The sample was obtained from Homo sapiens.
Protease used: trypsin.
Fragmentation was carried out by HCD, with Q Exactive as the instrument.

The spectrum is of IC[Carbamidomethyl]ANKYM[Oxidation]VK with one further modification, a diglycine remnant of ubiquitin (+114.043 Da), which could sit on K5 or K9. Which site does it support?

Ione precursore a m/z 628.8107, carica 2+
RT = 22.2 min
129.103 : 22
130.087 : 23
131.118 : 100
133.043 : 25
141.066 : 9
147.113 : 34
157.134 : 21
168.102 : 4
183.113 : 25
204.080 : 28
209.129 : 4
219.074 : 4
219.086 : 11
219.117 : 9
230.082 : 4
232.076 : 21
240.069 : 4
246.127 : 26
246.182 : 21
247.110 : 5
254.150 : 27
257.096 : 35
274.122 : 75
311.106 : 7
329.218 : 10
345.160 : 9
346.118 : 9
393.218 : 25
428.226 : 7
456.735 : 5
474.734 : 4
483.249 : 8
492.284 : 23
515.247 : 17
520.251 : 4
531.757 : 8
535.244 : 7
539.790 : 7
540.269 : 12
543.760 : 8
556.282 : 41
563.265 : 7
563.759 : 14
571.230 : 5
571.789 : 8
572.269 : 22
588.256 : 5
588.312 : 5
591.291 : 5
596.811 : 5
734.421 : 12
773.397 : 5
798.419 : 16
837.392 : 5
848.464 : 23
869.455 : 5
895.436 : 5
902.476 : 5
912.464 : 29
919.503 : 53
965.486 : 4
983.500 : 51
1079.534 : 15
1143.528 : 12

The modification is located at K5, i.e. IC[Carbamidomethyl]ANK[GG]YM[Oxidation]VK. Looking at y1 at 147.113, y3 at 393.218 and y4 at 556.282, the match is with K5, not with K9.

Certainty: 0.99
Assigned peaks: y1 at 147.113, y2 at 246.182, y3 at 393.218, y4 at 556.282, y5 at 798.419, y6 at 912.464, y6++ at 456.735, y7 at 983.500, y8 at 1143.528, y8++ at 572.269, b2 at 274.122, b3 at 345.160, y1-H2O at 129.103, y1-NH3 at 130.087, y3-CH4SO at 329.218, y4-CH4SO at 492.284, y5-CH4SO at 734.421, y6-CH4SO at 848.464, y6-NH3 at 895.436, y7-CH4SO at 919.503, y8-CH4SO at 1079.534, y8-CH4SO++ at 540.269, y8-NH3++ at 563.759, a2 at 246.127, precursor-CH4SO++ at 596.811, internal C[Carbamidomethyl]AN at 346.118, internal ANK[GG] at 428.226, internal NK[GG]Y at 520.251, internal C[Carbamidomethyl]ANK[GG] at 588.256, internal ANK[GG]Y at 591.291, immonium C(cam) at 133.043